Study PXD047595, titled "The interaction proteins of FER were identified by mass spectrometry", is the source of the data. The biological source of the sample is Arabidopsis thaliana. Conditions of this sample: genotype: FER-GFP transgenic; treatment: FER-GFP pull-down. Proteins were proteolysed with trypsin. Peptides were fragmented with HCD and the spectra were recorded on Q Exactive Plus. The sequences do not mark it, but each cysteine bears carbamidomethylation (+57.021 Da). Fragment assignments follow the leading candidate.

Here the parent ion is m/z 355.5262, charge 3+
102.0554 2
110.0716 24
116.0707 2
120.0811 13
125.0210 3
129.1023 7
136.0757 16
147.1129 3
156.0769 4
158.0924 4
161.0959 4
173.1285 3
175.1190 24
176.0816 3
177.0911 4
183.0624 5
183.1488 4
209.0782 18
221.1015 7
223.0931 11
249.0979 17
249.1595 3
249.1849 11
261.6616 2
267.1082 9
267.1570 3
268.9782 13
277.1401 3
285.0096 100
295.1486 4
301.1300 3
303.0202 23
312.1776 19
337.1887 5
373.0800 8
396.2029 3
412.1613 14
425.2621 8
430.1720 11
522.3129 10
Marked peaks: {"175.1190": "y1 +R", "312.1776": "y2 +H", "425.2621": "y3 +I", "522.3129": "y4 +P", "261.6616": "y4++", "267.1082": "b2 +EH", "430.1720": "b3 +Y", "158.0924": "y1-NH3", "295.1486": "y2-NH3", "249.0979": "b2-H2O", "412.1613": "b3-H2O", "102.0554": "a1", "110.0716": "Imm-H", "136.0757": "Imm-Y"}
Candidate: EHYLPIHR
Confidence: 99%
Other contenders: nothing close
Chemical formula: C49H73N15O12 | Precursor mass error: +0.4 ppm | Explained intensity: 38%